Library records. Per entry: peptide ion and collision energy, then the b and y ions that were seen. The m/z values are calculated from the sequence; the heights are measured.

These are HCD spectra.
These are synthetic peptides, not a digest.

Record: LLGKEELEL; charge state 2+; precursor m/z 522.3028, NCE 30
BEGIN PEAKS
132.102/0.530 [y_1]
227.175/0.420 [b_2]
261.145/0.080 [y_2]
284.197/0.020 [b_3]
335.692/0.020 [b_6++]
374.229/0.010 [y_3]
392.234/0.030 [b_7++]
412.292/0.020 [b_4]
456.755/0.080 [b_8++]
465.761/0.030 [y_8++]
503.271/0.010 [y_4]
541.334/0.060 [b_5]
670.377/0.270 [b_6]
760.409/0.020 [y_6]
783.461/0.390 [b_7]
817.430/1.000 [y_7]
912.504/0.360 [b_8]
930.514/0.270 [y_8]
END PEAKS

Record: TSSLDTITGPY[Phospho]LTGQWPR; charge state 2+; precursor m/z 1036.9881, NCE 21
BEGIN PEAKS
272.172/0.200 [y_2]
389.203/0.010 [b_4]
458.251/0.160 [y_3]
504.230/0.120 [b_5]
586.310/0.010 [y_4]
605.278/0.130 [b_6]
643.331/0.120 [y_5]
678.311/0.030 [y_11++]
718.362/0.310 [b_7]
734.853/0.020 [y_12++]
744.379/0.100 [y_6]
785.377/0.040 [y_13++]
819.409/0.310 [b_8]
842.890/0.060 [y_14++]
857.463/0.060 [y_7]
876.431/0.110 [b_9]
899.432/0.060 [y_15++]
942.948/0.100 [y_16++]
1197.545/0.370 [y_9]
1216.513/0.020 [b_11]
1254.567/1.000 [y_10]
1329.597/0.050 [b_12]
1355.614/0.910 [y_11]
1430.645/0.020 [b_13]
1468.698/0.130 [y_12]
1569.746/0.070 [y_13]
1615.725/0.040 [b_15]
1684.773/0.040 [y_14]
1801.804/0.040 [b_16]
END PEAKS

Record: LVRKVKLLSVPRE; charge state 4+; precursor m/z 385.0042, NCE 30
BEGIN PEAKS
148.060/0.020 [y_1]
201.111/0.120 [y_3++]
213.160/0.010 [b_2]
304.162/0.050 [y_2]
346.578/0.020 [b_9+++]
362.763/0.030 [b_6++]
369.261/0.010 [b_3]
401.214/1.000 [y_3]
419.305/0.050 [b_7++]
475.308/0.010 [y_12+++]
475.847/0.060 [b_8++]
497.356/0.030 [b_4]
500.283/0.030 [y_4]
519.363/0.400 [b_9++]
587.315/0.040 [y_5]
596.424/0.020 [b_5]
724.519/0.020 [b_6]
END PEAKS

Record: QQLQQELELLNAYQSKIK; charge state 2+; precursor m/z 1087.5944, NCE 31
BEGIN PEAKS
147.113/0.089 [y_1]
257.124/0.844 [b_2]
260.197/0.178 [y_2]
370.208/0.689 [b_3]
388.292/0.133 [y_3]
475.324/0.444 [y_4]
498.267/0.289 [b_4]
603.382/0.355 [y_5]
626.326/0.089 [b_5]
755.368/0.156 [b_6]
766.446/0.444 [y_6]
837.483/0.355 [y_7]
838.965/0.067 [y_14++]
868.452/0.089 [b_7]
902.994/0.089 [y_15++]
951.526/1.000 [y_8]
959.536/0.178 [y_16++]
997.495/0.133 [b_8]
1014.542/0.067 [b_17++]
1064.610/0.711 [y_9]
1110.579/0.089 [b_9]
1177.694/0.645 [y_10]
1223.663/0.067 [b_10]
1306.737/0.600 [y_11]
1408.743/0.022 [b_12]
1419.821/0.422 [y_12]
1548.863/0.267 [y_13]
1676.922/0.156 [y_14]
1804.980/0.044 [y_15]
END PEAKS

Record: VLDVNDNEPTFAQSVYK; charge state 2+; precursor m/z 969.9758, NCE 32
BEGIN PEAKS
147.113/0.080 [y_1]
213.160/0.220 [b_2]
310.176/0.210 [y_2]
328.187/0.690 [b_3]
409.245/0.080 [y_3]
496.277/0.250 [y_4]
624.335/0.130 [y_5]
695.372/0.230 [y_6]
842.441/0.150 [y_7]
943.488/0.060 [y_8]
1040.541/1.000 [y_9]
1169.584/0.150 [y_10]
1283.627/0.200 [y_11]
1398.654/0.160 [y_12]
1512.697/0.240 [y_13]
1611.765/0.060 [y_14]
1726.792/0.070 [y_15]
END PEAKS

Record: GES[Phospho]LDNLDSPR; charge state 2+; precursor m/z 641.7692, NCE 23
BEGIN PEAKS
175.119/0.040 [y_1]
187.071/0.160 [b_2]
272.172/0.410 [y_2]
354.070/0.160 [b_3]
359.204/0.530 [y_3]
474.231/0.690 [y_4]
548.737/0.070 [y_9++]
582.181/0.140 [b_5]
587.315/0.350 [y_5]
613.258/0.040 [y_10++]
696.224/0.060 [b_6]
701.358/0.490 [y_6]
809.308/0.160 [b_7]
816.385/1.000 [y_7]
924.335/0.100 [b_8]
929.469/0.230 [y_8]
1011.367/0.030 [b_9]
1096.467/0.190 [y_9]
END PEAKS

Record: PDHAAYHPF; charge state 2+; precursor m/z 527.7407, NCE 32
BEGIN PEAKS
213.087/0.040 [b_2]
263.139/1.000 [y_2]
350.146/0.090 [b_3]
396.675/0.070 [b_7++]
400.198/0.060 [y_3]
421.183/0.060 [b_4]
421.701/0.220 [y_7++]
445.201/0.030 [b_8++]
479.214/0.080 [y_8++]
492.220/0.110 [b_5]
563.261/0.030 [y_4]
634.298/0.060 [y_5]
655.283/0.180 [b_6]
705.336/0.100 [y_6]
792.342/0.190 [b_7]
842.394/0.040 [y_7]
957.421/0.040 [y_8]
END PEAKS

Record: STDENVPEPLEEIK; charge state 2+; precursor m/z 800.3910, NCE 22
BEGIN PEAKS
147.113/0.020 [y_1]
260.197/0.020 [y_2]
304.114/0.020 [b_3]
389.239/0.020 [y_3]
433.157/0.040 [b_4]
518.282/0.020 [y_4]
547.199/0.080 [b_5]
646.268/0.460 [b_6]
728.419/0.090 [y_6]
857.461/0.020 [y_7]
872.363/0.020 [b_8]
954.514/1.000 [y_8]
1053.583/0.060 [y_9]
1167.626/0.040 [y_10]
END PEAKS

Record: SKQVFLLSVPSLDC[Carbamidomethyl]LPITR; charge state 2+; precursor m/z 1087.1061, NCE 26
BEGIN PEAKS
175.119/0.030 [y_1]
216.134/0.020 [b_2]
276.167/0.010 [y_2]
344.193/0.020 [b_3]
443.261/0.090 [b_4]
486.303/0.060 [y_4]
590.330/0.070 [b_5]
703.414/0.170 [b_6]
759.418/0.050 [y_6]
816.498/0.270 [b_7]
874.445/0.020 [y_7]
903.530/0.110 [b_8]
1002.598/0.450 [b_9]
1171.614/1.000 [y_10]
1270.682/0.130 [y_11]
1357.714/0.250 [y_12]
1470.798/0.110 [y_13]
1583.883/0.040 [y_14]
1730.951/0.030 [y_15]
END PEAKS

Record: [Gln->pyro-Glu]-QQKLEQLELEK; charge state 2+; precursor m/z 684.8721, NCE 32
BEGIN PEAKS
147.113/0.820 [y_1]
240.098/0.200 [b_2]
276.155/0.520 [y_2]
368.193/0.190 [b_3]
389.239/0.670 [y_3]
481.277/0.940 [b_4]
490.756/0.040 [b_8++]
518.282/0.410 [y_4]
565.327/0.650 [y_9++]
610.320/0.400 [b_5]
631.366/0.390 [y_5]
738.378/0.270 [b_6]
759.425/0.460 [y_6]
851.462/0.210 [b_7]
888.467/1.000 [y_7]
980.505/0.330 [b_8]
1001.551/0.780 [y_8]
1093.589/0.160 [b_9]
1129.646/0.130 [y_9]
1222.631/0.150 [b_10]
END PEAKS

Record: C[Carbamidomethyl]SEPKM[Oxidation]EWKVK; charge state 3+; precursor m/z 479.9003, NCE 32
BEGIN PEAKS
147.113/0.460 [y_1]
246.181/0.190 [y_2]
248.070/0.240 [b_2]
280.681/0.050 [y_4++]
301.634/0.030 [b_5++]
374.276/0.120 [y_3]
377.113/0.160 [b_3]
418.720/0.070 [y_6++]
482.768/0.130 [y_7++]
531.294/1.000 [y_8++]
560.355/0.210 [y_4]
595.816/0.050 [y_9++]
639.332/0.240 [y_10++]
689.398/0.140 [y_5]
836.433/0.190 [y_6]
878.338/0.040 [b_7]
964.528/0.040 [y_7]
1061.581/0.040 [y_8]
1064.418/0.030 [b_8]
END PEAKS

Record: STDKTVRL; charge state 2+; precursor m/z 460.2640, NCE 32
BEGIN PEAKS
189.087/0.220 [b_2]
288.203/0.070 [y_2]
304.114/0.030 [b_3]
308.711/0.130 [y_5++]
366.224/0.240 [y_6++]
387.271/0.210 [y_3]
394.717/0.170 [b_7++]
416.748/0.290 [y_7++]
432.209/0.030 [b_4]
488.319/1.000 [y_4]
533.257/0.020 [b_5]
616.414/0.610 [y_5]
731.441/0.880 [y_6]
832.489/0.050 [y_7]
END PEAKS

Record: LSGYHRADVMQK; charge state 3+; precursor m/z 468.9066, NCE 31
BEGIN PEAKS
136.075/0.130 [immonium Y]
147.113/0.170 [y_1]
201.123/0.100 [b_2]
258.145/0.130 [b_3]
275.171/0.060 [y_2]
406.212/0.060 [y_3]
424.226/0.030 [y_7++]
450.720/0.080 [b_8++]
492.756/0.120 [y_8++]
500.254/0.070 [b_9++]
505.280/0.090 [y_4]
565.774/0.040 [b_10++]
574.287/0.090 [y_9++]
602.798/0.460 [y_10++]
646.314/1.000 [y_11++]
691.344/0.020 [y_6]
847.445/0.020 [y_7]
900.432/0.010 [b_8]
984.504/0.020 [y_8]
END PEAKS

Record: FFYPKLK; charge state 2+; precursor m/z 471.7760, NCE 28
BEGIN PEAKS
147.113/1.000 [y_1]
260.197/0.330 [y_2]
295.144/0.350 [b_2]
324.708/0.090 [y_5++]
388.292/0.280 [y_3]
485.345/0.680 [y_4]
648.408/0.890 [y_5]
795.476/0.350 [y_6]
END PEAKS